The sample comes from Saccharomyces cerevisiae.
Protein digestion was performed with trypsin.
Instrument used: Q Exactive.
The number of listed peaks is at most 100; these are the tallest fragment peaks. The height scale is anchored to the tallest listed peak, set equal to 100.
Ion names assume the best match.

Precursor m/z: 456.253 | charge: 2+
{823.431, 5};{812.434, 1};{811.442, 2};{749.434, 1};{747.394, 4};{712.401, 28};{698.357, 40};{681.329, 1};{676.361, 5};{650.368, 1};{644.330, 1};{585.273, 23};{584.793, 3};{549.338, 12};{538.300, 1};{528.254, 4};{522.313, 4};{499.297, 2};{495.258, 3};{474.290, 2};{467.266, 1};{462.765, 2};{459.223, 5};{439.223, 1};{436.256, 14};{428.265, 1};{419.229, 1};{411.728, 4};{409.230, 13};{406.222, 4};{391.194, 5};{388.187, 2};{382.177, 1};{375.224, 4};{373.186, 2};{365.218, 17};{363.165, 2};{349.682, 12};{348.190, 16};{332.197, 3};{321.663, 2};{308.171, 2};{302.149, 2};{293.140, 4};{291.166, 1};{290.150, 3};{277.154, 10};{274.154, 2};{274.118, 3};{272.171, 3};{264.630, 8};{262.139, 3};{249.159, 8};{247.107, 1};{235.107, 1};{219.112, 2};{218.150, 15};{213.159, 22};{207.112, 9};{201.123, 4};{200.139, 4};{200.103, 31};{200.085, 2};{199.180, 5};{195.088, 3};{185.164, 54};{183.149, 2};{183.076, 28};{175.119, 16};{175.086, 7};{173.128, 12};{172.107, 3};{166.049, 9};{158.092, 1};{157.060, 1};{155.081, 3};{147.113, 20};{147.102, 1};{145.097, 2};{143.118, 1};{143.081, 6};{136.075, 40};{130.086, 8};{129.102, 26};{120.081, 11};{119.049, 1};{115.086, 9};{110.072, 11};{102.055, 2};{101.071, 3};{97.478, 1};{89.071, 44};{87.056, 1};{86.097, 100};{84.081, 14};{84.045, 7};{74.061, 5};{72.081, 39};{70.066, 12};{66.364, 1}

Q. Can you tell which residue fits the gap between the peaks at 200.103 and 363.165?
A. The spacing comes out at 163.062. That corresponds to tyrosine (Y), residue mass 163.063.

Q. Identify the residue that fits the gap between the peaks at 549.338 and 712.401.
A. Observed 163.063, residue mass 163.063, matched to tyrosine (Y).

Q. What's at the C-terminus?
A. Lysine, symbol K.

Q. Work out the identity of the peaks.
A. [(147.113, "y1"), (218.150, "y2"), (365.218, "y3"), (436.256, "y4"), (549.338, "y5"), (712.401, "y6"), (200.103, "b2"), (363.165, "b3"), (129.102, "y1-H2O"), (130.086, "y1-NH3"), (200.139, "y2-H2O"), (201.123, "y2-NH3"), (348.190, "y3-NH3"), (419.229, "y4-NH3"), (823.431, "y7-NH3"), (183.076, "b2-NH3"), (459.223, "b4-NH3"), (172.107, "a2"), (290.150, "internal-AFA"), (332.197, "internal-LAF"), (495.258, "internal-YLAF"), (84.045, "Q-NH3 immonium"), (84.081, "K-NH3 immonium"), (86.097, "L/I immonium"), (101.071, "Q immonium"), (120.081, "F immonium"), (136.075, "Y immonium")]

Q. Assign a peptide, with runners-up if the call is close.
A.
1. AQYLAFAK, probability 0.99